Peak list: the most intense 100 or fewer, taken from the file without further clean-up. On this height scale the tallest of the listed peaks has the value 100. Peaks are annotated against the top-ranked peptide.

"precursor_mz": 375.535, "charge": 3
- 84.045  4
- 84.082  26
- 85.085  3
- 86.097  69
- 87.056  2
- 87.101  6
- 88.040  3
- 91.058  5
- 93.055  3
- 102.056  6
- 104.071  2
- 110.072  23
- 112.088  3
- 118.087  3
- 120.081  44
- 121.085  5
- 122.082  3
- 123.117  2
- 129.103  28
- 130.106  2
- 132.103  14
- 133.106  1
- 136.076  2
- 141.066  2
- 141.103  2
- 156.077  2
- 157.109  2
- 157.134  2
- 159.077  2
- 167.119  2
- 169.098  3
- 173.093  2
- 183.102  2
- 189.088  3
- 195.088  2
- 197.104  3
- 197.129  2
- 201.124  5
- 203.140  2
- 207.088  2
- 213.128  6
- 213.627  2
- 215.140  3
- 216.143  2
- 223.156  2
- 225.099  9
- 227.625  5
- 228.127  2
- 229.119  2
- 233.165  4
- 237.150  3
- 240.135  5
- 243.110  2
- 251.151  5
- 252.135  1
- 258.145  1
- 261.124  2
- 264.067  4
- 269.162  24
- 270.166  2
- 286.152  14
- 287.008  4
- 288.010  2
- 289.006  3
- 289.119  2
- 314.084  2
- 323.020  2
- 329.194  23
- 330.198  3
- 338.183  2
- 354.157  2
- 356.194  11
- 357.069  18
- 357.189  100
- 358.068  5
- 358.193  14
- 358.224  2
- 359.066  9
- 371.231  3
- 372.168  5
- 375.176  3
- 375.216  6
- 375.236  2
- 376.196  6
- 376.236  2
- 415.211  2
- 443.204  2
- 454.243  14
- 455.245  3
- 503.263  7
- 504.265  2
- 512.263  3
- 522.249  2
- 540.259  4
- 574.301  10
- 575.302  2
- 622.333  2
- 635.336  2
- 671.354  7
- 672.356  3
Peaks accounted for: 84.045 = imm. E-H2O, 86.097 = imm. L/I, 87.101 = imm. L/I isotope, 102.056 = imm. E, 110.072 = imm. H, 112.088 = imm. R-NH3, 120.081 = imm. F, 121.085 = imm. F isotope, 132.103 = y1, 133.106 = y1 isotope, 141.103 = int(AP-CO), 169.098 = int(AP), 197.104 = int(SH-CO), 207.088 = int(SH-H2O), 225.099 = int(SH), 227.625 = b4 2+, 228.127 = b4 2+ isotope, 251.151 = y2-H2O, 252.135 = y4 2+, 269.162 = y2, 270.166 = y2 isotope, 286.152 = b2, 329.194 = a3, 330.198 = a3 isotope, 338.183 = y3-H2O, 354.157 = int(FSH-H2O), 356.194 = y3, 357.189 = b3, 358.193 = b3 isotope, 372.168 = int(FSH), 443.204 = int(AFSH), 454.243 = b4, 455.245 = b4 isotope, 503.263 = y4, 504.265 = y4 isotope, 540.259 = int(PAFSH), 574.301 = y5, 575.302 = y5 isotope, 622.333 = b6, 671.354 = y6, 672.356 = y6 isotope
Candidates:
  REAPPAFSHL [99%]
Molecular formula: C51H77N15O14
Calculated mass: 1123.5774 Da
Bond coverage: 8 of 9
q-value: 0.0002
Measured neutral mass: 1123.583 Da

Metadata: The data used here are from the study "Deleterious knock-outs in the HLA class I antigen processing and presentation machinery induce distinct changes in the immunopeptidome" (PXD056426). Sampled organism(s): Homo sapiens. Conditions of this sample: strain: HAP1; material: cultured cells; extract: HLA class I immunopeptides (W6/32 immunoprecipitation). There was no protease digestion in this experiment. The measurements used Q Exactive HF as the mass spectrometer and HCD for fragmentation.